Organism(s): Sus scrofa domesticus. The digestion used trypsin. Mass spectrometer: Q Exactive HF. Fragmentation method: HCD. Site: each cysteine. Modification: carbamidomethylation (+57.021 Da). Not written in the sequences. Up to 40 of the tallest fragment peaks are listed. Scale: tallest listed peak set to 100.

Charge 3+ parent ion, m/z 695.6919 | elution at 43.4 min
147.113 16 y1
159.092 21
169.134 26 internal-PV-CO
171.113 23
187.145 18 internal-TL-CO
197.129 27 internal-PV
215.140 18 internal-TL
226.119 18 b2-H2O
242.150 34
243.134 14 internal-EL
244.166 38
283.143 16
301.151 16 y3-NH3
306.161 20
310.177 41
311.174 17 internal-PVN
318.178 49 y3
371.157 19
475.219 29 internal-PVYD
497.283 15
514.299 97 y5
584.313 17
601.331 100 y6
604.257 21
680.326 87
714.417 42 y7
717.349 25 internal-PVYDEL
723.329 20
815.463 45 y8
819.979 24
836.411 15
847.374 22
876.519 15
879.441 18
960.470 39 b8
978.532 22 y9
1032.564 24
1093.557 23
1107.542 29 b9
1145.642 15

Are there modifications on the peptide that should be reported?
No reportable modification.

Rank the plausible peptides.
DKPVYDELFYTLSPVNGK (confidence 99%)

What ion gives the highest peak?
You are looking at y6 at m/z 601.331, which corresponds to the last 6 residues (SPVNGK), charge 1+.